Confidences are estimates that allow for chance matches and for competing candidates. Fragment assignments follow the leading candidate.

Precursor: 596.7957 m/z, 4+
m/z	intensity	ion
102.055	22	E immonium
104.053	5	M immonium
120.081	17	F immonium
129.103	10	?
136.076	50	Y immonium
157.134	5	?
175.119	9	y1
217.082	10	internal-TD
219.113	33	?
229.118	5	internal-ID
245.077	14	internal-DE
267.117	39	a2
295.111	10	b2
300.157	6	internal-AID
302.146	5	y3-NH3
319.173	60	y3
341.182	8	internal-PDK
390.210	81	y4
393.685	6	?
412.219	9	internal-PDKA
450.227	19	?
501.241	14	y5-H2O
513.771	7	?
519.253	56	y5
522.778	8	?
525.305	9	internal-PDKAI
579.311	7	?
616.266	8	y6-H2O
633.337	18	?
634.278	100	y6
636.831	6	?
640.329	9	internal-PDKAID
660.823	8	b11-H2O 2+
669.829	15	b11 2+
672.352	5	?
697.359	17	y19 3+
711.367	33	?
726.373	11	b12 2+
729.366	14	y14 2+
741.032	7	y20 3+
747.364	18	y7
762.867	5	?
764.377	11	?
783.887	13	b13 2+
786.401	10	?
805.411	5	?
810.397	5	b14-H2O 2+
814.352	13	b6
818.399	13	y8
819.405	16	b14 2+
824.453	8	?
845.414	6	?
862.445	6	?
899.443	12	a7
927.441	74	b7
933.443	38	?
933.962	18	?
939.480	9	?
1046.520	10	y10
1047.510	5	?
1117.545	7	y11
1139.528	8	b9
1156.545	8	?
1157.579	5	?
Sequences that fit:
#1 YMTDRFLPDKAIDALDEAGSR - high
Chemical formula: C103H162N28O35S
Calculated monoisotopic mass: 2383.1478 Da
Intensity explained: 73%
Bonds covered: 15 of 20
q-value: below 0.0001
Measured neutral mass: 2383.154 Da

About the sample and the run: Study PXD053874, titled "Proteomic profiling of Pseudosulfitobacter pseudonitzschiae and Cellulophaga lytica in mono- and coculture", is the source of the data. The study covers Cellulophaga lytica and Pseudosulfitobacter pseudonitzschiae. Recorded for this sample: material: cells from agar colonies; medium: RMAR agar (1.2% agar). Digested with trypsin. Setup: Orbitrap Exploris 480, HCD.